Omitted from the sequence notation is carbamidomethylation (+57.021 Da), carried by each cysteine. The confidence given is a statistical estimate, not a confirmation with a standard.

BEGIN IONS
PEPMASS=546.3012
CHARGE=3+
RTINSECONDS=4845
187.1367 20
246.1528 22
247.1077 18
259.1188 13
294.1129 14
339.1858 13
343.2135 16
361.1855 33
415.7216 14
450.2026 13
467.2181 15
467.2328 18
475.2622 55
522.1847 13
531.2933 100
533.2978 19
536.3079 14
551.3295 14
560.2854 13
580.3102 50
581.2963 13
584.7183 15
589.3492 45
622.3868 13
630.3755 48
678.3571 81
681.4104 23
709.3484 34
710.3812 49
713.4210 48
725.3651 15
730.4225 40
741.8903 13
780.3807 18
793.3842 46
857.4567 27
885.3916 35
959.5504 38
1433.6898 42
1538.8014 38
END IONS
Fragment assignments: y2 246.1528, y3 361.1855, y5 531.2933, b6 630.3755, y6 678.3571, b7-H2O 713.4210, y7 793.3842, b9 959.5504
Rank 1: KLSSTLTLDFGIDAR (90%)
PTMs: none
Elemental formula: C72H121N19O24
Matched intensity: 36%
Backbone bonds with an ion: 6 of 14
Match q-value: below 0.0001
Source protein: TonB-dependent Receptor Plug Domain (SAMN05444388_10978, A0A1M5S0F2)
Protein positions: 499-513
Stretches of unproven order: K1-L6, T7-L8, G11-I12, A14-R15
Likely co-fragmented peptide: LTSHLSAFAELEYR (3+, m/z 546.28): y4 580.3102, y5 709.3484, b7 710.3812, b8 857.4567

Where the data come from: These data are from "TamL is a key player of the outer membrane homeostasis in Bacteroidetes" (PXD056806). In terms of species, the sample is from Flavobacterium johnsoniae. Recorded for this sample: medium: CYE medium. Proteins were cut into peptides with trypsin. Spectra from timsTOF Pro.